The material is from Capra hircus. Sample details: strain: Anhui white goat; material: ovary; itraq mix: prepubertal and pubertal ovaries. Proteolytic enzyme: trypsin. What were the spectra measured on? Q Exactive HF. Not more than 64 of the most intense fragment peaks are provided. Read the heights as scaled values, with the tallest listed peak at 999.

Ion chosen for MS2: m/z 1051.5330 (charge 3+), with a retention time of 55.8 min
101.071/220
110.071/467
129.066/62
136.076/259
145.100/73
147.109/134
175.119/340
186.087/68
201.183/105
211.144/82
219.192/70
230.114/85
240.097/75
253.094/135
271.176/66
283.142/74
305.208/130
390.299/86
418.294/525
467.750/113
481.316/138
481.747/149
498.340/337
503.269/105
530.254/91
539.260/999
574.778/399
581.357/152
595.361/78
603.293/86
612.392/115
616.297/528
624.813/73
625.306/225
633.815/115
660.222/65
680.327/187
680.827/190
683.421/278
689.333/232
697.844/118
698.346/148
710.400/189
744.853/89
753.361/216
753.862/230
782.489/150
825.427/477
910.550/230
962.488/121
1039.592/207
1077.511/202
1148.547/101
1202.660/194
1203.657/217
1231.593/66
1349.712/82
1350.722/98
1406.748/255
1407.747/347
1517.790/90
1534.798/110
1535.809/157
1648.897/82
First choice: [iTRAQ8plex]-IYEDHDATQQLQGFYEQVANPLLR [99%]
Modifications: an iTRAQ 8-plex tag on the N-terminus
Theoretical neutral mass: 3151.5881 Da
Precursor error: -3.5 ppm
Neutral mass: 3151.577 Da
Residues the ladder does not order: A19-N20, P21-L23
Fragment matches: y1+ = 175.119, y4+ = 498.340, y6+ = 683.421, y7+ = 782.489, y8+ = 910.550, y9+ = 1039.592, y10+ = 1202.660, y11+ = 1349.712, y12+ = 1406.748, y13+ = 1534.798, b1+ = 418.294, b2+ = 581.357, b3+ = 710.400, b4+ = 825.427, b5+ = 962.488, b5++ = 481.747, b6+ = 1077.511, b6++ = 539.260, b7+ = 1148.547, b7++ = 574.778, b8++ = 625.306, b9++ = 689.333, b10++ = 753.361, y2-NH3+ = 271.176, y4-NH3+ = 481.316, y5-NH3+ = 595.361, y13-NH3+ = 1517.790, b6-H2O++ = 530.254, b8-H2O+ = 1231.593, b8-H2O++ = 616.297, b9-H2O++ = 680.327, b9-NH3++ = 680.827, b10-NH3++ = 744.853, a1+ = 390.299, internal-QG = 186.087, internal-PL = 211.144, internal-TQ = 230.114, internal-DH = 253.094, internal-ANP = 283.142, imm Q = 101.071, imm H = 110.071, imm Y = 136.076, b10++ 13C = 753.862, y10+ 13C = 1203.657, y11+ 13C = 1350.722, y12+ 13C = 1407.747, y13+ 13C = 1535.809